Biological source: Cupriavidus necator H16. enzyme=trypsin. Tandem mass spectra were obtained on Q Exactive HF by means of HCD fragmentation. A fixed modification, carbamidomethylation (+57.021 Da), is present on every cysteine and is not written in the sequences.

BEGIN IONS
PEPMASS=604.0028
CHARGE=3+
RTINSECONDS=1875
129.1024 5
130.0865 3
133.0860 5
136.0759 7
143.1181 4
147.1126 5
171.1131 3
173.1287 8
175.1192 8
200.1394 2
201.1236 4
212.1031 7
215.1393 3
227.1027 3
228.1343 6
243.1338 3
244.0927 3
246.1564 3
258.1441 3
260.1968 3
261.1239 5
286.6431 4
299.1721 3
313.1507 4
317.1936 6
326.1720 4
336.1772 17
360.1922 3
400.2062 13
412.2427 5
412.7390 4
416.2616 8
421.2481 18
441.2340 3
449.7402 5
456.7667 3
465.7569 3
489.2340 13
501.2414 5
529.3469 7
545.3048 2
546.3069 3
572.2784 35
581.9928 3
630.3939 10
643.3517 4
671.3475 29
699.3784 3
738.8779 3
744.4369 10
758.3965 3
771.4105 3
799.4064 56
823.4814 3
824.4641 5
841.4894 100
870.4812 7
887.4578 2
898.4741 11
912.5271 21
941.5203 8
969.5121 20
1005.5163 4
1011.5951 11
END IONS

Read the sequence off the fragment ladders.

The precursor is at m/z 604.0028, its charge is 3+, and its neutral mass is 1808.987 Da.

The y-ion series, read from the C-terminus, with a start of 19.018 (water plus a proton):
y1 175.1192: +156.1014 = R
y2 246.1564: +71.0372 = A
y3 317.1936: +71.0372 = A
y4 416.2616: +99.0680 = V
y5 529.3469: +113.0853 = L/I
y6 630.3939: +101.0470 = T
y7 744.4369: +114.0430 = N
y8 841.4894: +97.0525 = P
y9 912.5271: +71.0377 = A
y10 1011.5951: +99.0680 = V
Spacing between the final y ion and MH+: 798.40 = an unassigned stretch

b ions, from the N-terminus, starting at a proton (1.007):
b 501.2414: +500.2341 = an unassigned stretch
b 572.2784: +71.0370 = A
b 671.3475: +99.0691 = V
b 799.4064: +128.0589 = Q
b 898.4741: +99.0677 = V
b 969.5121: +71.0380 = A

From these steps alone: <gap 500.2341>AVQVAPNTLVAAR. L = Leu or Ile.

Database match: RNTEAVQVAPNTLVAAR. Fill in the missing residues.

500.2341 Da is RNTE, whose residues add up to 500.234.
The peptide's calculated mass is 1808.986 Da.

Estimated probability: 99%
Ion assignments:
175.12	y1 +R
246.16	y2 +A
317.19	y3 +A
416.26	y4 +V
529.35	y5 +L
630.39	y6 +T
744.44	y7 +N
841.49	y8 +P
421.25	y8(2+)
912.53	y9 +A
456.77	y9(2+)
1011.60	y10 +V
501.24	b4
572.28	b5 +A
286.64	b5(2+)
671.35	b6 +V
336.18	b6(2+)
799.41	b7 +Q
400.21	b7(2+)
898.47	b8 +V
449.74	b8(2+)
969.51	b9 +A
823.48	y8-H2O
824.46	y8-NH3
412.24	y8-H2O(2+)
412.74	y8-NH3(2+)
643.35	a6
771.41	a7
870.48	a8
941.52	a9
143.12	internal-AV-CO
171.11	internal-AV
200.14	internal-VQ-CO
212.10	internal-PN
215.14	internal-TL
228.13	internal-VQ
299.17	internal-AVQ
313.15	internal-PNT